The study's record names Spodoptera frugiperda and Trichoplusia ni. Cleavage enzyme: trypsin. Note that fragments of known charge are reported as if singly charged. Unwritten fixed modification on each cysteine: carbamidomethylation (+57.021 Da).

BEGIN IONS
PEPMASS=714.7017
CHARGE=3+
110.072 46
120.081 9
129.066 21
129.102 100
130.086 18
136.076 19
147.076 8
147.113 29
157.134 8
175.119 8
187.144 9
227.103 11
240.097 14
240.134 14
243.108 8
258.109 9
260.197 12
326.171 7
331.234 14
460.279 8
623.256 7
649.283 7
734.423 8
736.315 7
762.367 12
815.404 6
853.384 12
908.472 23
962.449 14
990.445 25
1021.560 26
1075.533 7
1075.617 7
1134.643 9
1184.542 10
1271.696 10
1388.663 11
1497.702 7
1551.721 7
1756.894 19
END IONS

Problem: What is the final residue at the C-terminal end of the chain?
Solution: Lysine, i.e. K.

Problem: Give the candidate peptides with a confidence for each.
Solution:
1. EQKPEVCHLLGDYLEAIK: 0.99

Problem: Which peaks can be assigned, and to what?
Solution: H immonium = 110.072, y1-H2O = 129.102, y1-NH3 = 130.086, Y immonium = 136.076, y1 = 147.113, internal PE = 227.103, b2-H2O = 240.097, b2 = 258.109, y2 = 260.197, internal PEV = 326.171, y3 = 331.234, y4 = 460.279, internal PEVCH = 623.256, b7-H2O = 853.384, y8 = 908.472, b8-H2O = 990.445, y9 = 1021.560, y10 = 1134.643, y11 = 1271.696, b12-H2O = 1388.663, b13-H2O = 1551.721, y15 = 1756.894

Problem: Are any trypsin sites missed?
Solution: It has none.

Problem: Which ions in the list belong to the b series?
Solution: b2.

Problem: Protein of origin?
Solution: S-methyl-5'-thioadenosine phosphorylase (LOC118269290, A0A9R0DW69, Spodoptera frugiperda), residues 29 to 46 (not unique: other genes encoding it, 1).